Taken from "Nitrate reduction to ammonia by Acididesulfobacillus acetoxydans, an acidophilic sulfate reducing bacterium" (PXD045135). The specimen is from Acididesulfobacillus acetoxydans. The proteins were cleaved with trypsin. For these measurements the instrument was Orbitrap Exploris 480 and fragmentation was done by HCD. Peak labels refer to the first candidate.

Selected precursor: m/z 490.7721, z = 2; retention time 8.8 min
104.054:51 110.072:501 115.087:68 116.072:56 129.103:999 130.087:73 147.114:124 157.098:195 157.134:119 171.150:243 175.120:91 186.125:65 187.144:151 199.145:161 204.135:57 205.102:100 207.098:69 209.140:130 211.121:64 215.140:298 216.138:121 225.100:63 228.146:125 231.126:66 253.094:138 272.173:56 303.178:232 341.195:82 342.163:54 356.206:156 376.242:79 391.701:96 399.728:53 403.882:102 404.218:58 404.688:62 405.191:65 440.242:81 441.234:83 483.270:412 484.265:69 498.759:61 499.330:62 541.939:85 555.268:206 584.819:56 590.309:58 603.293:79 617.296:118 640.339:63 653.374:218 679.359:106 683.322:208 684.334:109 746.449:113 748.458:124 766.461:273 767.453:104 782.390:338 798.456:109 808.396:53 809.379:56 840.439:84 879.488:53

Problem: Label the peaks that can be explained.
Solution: 175.120: y1 +R, 303.178: y2 +Q, 555.268: y4 +HD, 683.322: y5 +Q, 342.163: y5++, 782.390: y6 +V, 391.701: y6++, 441.234: y7++ +V, 199.145: b2 +VV, 171.150: a2, 110.072: imm H

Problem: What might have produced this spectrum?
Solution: VVVQHDQR
Confidence: confident, 99%
Competing matches: nothing close

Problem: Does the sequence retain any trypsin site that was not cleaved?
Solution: No.

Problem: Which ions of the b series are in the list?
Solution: b2.

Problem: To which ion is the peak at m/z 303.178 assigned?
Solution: The ion y2 accounts for m/z 303.178: the last 2 residues (QR), charge 1+.